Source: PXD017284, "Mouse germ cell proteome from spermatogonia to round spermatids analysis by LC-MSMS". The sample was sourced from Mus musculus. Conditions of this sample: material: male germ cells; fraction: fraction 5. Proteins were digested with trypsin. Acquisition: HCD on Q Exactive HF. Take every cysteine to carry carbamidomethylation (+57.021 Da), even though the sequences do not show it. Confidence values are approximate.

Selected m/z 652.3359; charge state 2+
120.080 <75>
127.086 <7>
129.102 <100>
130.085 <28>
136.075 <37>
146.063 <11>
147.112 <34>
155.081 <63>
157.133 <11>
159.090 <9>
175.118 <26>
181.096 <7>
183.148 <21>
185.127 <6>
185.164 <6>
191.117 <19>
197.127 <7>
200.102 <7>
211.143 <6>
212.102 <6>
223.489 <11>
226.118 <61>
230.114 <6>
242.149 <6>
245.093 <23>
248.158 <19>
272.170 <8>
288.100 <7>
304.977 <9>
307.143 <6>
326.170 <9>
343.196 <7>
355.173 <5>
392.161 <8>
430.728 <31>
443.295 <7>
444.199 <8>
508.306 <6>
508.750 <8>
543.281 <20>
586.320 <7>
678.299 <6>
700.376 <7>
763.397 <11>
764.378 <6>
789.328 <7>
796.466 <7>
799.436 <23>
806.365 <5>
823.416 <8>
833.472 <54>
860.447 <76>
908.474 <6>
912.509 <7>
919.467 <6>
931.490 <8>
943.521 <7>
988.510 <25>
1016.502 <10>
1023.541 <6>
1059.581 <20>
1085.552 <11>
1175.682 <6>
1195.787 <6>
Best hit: AFPGAPPTSSMLK
Confidence: very high
Mods: none
Chemical formula: C59H94N14O17S
Monoisotopic mass: 1302.6642 Da
Mass error: -5.3 ppm
Backbone bonds with an ion: 6 of 12
Protein match: Transcription factor JunD (Jund, P15066)
Position in protein: 39-51
Measured neutral mass: 1302.657 Da
Residues the ladder does not order: A1-F2, P7-L12
Assigned peaks: 147.112 = y1 | 763.397 = y7 | 860.447 = y8 | 430.728 = y8++ | 931.490 = y9 | 988.510 = y10 | 1085.552 = y11 | 543.281 = y11++ | 129.102 = y1-H2O | 130.085 = y1-NH3 | 355.173 = b4-H2O | 191.117 = a2 | 226.118 = internal PGA | 120.080 = imm. F